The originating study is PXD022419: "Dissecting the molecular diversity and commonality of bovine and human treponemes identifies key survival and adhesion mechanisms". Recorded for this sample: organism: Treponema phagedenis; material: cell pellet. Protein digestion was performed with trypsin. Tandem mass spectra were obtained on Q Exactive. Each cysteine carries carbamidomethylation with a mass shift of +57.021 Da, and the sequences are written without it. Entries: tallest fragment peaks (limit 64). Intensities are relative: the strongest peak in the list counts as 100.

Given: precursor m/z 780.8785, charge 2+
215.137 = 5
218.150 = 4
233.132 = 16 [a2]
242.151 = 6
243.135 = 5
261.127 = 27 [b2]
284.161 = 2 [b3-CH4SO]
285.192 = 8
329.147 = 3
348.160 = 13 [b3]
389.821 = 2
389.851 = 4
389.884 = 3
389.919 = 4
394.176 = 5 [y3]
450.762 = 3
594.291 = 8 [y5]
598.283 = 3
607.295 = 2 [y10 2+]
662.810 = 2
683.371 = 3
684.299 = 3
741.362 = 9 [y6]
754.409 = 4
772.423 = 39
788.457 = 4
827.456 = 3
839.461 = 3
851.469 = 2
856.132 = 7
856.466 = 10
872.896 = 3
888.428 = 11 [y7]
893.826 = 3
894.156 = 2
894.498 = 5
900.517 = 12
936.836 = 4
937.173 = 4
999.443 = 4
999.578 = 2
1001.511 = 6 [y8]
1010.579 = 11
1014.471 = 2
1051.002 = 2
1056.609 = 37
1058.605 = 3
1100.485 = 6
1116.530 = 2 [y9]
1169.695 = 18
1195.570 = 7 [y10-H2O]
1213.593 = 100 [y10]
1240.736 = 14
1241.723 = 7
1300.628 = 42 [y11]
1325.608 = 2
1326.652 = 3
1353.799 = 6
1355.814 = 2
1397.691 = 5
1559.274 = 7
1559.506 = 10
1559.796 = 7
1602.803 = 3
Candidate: M[Oxidation]LSPDLFFSLSCK (very high)
Mods: oxidation on M1
Elemental formula: C70H109N15O21S2
Calculated mass: 1559.7364 Da
Precursor mass error: +3.9 ppm
Explained intensity: 44%
Bonds covered: 8 of 12
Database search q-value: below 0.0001
Measured neutral mass: 1559.742 Da
Likely co-fragmented peptide: GAAIELSDGSTVHSDITILAIGVKPENTLAK, 4+, precursor 780.93. Ions: 218.150 y2, 772.423 y7, 900.517 y8, 999.578 y9, 1056.609 y10, 1169.695 y11